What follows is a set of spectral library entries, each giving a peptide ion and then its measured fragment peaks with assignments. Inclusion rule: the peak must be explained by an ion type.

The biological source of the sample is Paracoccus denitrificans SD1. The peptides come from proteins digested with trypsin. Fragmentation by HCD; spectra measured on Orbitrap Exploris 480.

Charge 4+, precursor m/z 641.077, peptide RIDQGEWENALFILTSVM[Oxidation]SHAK
• 699.341 ... 1000 b6
• 876.426 ... 472 y8
• 989.509 ... 449 y9
• 885.415 ... 350 b7
• 570.300 ... 324 b5
• 775.376 ... 264 y7
• 385.219 ... 258 b3
• 671.347 ... 255 a6
• 1102.590 ... 230 y10
• 1249.668 ... 216 y11
• 261.160 ... 206 internal LF
• 299.171 ... 198 internal NAL
• 233.165 ... 174 internal LF-CO
• 513.281 ... 173 b4
• 925.514 ... 161 y9-CH4SO
• 1014.464 ... 149 b8
• 812.427 ... 140 y8-CH4SO
• 857.430 ... 120 a7
• 625.334 ... 120 y11++
• 688.348 ... 103 y6
• 600.777 ... 98 b10++ M+1
• 589.277 ... 94 y5
• 600.276 ... 92 b10++
• 315.130 ... 89 internal QGE
• 1185.660 ... 89 y11-CH4SO
• 186.088 ... 88 internal QG
• 858.417 ... 88 y8-H2O
• 257.142 ... 84 b4++
• 495.257 ... 83 y9++
• 442.240 ... 82 y4
• 711.379 ... 76 y7-CH4SO
• 316.128 ... 75 internal EW
• 681.877 ... 73 y12++
How sure: 99%

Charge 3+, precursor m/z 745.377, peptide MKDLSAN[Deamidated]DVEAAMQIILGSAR
• 616.377 ... 1000 y6
• 390.209 ... 849 y4
• 729.462 ... 723 y7
• 503.294 ... 682 y5
• 857.521 ... 548 y8
• 988.561 ... 319 y9
• 1246.560 ... 275 b12
• 260.106 ... 177 internal MQ
• 1059.600 ... 134 y10
• 175.119 ... 129 y1
• 333.188 ... 125 y3
• 876.376 ... 121 b8
• 1175.516 ... 121 b11
• 975.447 ... 120 b9
• 1104.485 ... 110 b10
• 201.123 ... 109 internal LS
• 840.497 ... 105 y8-NH3
• 1130.641 ... 103 y11
• 753.337 ... 97 b14++
• 623.787 ... 84 b12++
• 1377.610 ... 80 b13
• 373.185 ... 80 y4-NH3
• 1505.668 ... 79 b14
• 227.174 ... 75 internal II
• 199.180 ... 73 internal II-CO
• 420.257 ... 71 y8-H2O++
• 588.263 ... 66 b11++
How sure: 90%

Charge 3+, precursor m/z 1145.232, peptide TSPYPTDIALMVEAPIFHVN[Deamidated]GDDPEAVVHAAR
• 949.520 ... 1000 y9
• 1280.144 ... 609 y24++
• 1351.623 ... 546 y13
• 1188.076 ... 529 y22++
• 1236.596 ... 522 y12
• 1244.625 ... 427 y23++
• 972.980 ... 425 y18++
• 1122.556 ... 381 y21++
• 261.123 ... 381 internal PY
• 1073.020 ... 342 y20++
• 1008.502 ... 294 y19++
• 268.129 ... 272 b3-H2O
• 1064.541 ... 265 y10
• 314.134 ... 251 internal PTD
• 1450.688 ... 238 y14
• 498.255 ... 237 internal PTDIA
• 1336.685 ... 211 y25++
• 427.219 ... 202 internal PTDI
• 611.341 ... 202 internal PTDIAL
• 421.207 ... 195 a4
• 574.250 ... 182 internal PYPTD
• 1944.964 ... 176 y18
• 1587.749 ... 154 y15
• 794.385 ... 149 y15++
• 1041.526 ... 136 b10-H2O
• 1444.719 ... 129 y27++
• 449.202 ... 122 b4
• 867.913 ... 118 y16++
• 1394.203 ... 113 y26++
• 399.222 ... 110 internal EAVV
• 687.331 ... 109 internal PYPTDI
• 454.251 ... 95 y4
How sure: 99%